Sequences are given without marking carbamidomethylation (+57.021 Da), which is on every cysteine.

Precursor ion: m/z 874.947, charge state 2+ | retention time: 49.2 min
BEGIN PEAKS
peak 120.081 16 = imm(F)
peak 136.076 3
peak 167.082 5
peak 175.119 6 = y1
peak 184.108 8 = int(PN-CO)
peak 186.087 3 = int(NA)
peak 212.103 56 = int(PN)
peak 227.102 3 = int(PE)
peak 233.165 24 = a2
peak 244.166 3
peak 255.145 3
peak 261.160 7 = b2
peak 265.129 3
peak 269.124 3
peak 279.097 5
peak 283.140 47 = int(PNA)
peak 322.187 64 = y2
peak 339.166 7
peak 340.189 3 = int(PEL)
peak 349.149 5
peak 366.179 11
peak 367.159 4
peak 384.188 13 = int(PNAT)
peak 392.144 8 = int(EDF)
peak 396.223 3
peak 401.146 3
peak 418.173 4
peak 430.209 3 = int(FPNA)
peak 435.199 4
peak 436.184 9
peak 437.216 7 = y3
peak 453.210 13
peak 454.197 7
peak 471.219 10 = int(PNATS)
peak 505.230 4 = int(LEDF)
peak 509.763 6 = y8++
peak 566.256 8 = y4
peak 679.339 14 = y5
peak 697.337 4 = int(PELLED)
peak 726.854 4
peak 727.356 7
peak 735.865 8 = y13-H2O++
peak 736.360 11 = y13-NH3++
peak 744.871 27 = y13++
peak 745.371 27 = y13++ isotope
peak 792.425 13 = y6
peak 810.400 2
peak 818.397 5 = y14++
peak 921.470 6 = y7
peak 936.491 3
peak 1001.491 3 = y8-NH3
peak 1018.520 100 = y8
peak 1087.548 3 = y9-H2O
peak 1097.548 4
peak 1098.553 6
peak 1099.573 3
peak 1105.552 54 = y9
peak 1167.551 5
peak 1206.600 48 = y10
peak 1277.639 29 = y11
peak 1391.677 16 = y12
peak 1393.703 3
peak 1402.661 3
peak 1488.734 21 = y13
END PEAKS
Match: LFPNATSPELLEDFR (near certain, 99%)
Modifications: none | Chemical formula: C80H121N19O25 | Intensity explained: 84% | Cleavages seen: 14 of 14 | Precursor neutral mass: 1747.879 Da

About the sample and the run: Experimental condition: run type: standard. Fragmentation | HCD. Material: synthetic peptides.